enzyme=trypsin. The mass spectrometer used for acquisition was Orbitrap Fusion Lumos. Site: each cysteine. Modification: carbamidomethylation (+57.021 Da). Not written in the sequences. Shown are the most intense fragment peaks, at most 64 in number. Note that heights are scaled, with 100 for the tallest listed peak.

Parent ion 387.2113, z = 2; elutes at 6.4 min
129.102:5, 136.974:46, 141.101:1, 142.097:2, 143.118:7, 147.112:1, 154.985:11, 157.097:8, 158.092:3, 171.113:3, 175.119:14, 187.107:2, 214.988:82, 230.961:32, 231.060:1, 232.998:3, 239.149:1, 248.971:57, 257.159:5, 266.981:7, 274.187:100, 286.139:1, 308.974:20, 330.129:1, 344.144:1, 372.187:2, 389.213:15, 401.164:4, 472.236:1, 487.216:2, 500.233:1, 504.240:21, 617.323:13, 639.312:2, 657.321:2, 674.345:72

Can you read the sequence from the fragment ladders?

The precursor has m/z 387.2113 and charge 2+, which gives a neutral mass of 772.408 Da.

y ions: C-terminus first, starting mass water plus a proton (19.018):
y1 175.119: +156.101 = R
y2 274.187: +99.068 = V
y3 389.213: +115.026 = D
y4 504.240: +115.027 = D
y5 617.323: +113.083 = L/I
y6 674.345: +57.022 = G
From the last y ion to the whole peptide (MH+): 99.07 = V

For the b series, read from the N-terminus and start from a proton (1.007):
b? 157.097: +156.090 = a gap that fits R, or G + V (order open)
b? 500.233: +343.136 = a stretch of undetermined residues
Beyond the last b ion, up to the whole peptide (MH+, less water): 255.17 = a gap that fits R + V (order open)

The matching peptide is VGIDDVR; 772.408 Da is its calculated mass. These steps cannot tell L from I.

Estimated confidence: confident
Peak labels:
a2: 129.102
internal-GI-CO: 143.118
b2: 157.097
y1-NH3: 158.092
internal-GI: 171.113
y1: 175.119
internal-DD: 231.060
y2-NH3: 257.159
y2: 274.187
internal-GID: 286.139
internal-DDV: 330.129
internal-IDD: 344.144
y3-NH3: 372.187
y3: 389.213
internal-GIDD: 401.164
a5: 472.236
y4-NH3: 487.216
b5: 500.233
y4: 504.240
y5: 617.323
y6-NH3: 657.321
y6: 674.345